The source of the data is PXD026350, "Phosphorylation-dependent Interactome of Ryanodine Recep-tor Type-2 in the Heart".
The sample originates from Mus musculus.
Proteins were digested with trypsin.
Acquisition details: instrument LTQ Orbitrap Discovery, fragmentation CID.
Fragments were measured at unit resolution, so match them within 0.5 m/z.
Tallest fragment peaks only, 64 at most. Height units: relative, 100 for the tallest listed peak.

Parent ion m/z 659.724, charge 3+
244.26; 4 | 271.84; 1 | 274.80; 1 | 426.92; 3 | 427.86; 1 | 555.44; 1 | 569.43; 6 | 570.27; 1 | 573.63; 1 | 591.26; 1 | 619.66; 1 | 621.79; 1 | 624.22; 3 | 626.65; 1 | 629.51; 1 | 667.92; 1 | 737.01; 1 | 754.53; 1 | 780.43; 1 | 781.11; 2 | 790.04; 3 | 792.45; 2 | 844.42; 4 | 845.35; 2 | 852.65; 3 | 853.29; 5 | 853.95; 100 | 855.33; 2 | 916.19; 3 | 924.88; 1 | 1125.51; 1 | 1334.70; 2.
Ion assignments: 244.26 [a2], 426.92 [y9²⁺], 569.43 [y16³⁺], 844.42 [y16-H2O²⁺], 852.65 [y9], 853.95 [y16²⁺], 916.19 [b17²⁺]
Rank 1: (cam)-TIPITREEKPAVAAAPKK (prob. 0.35)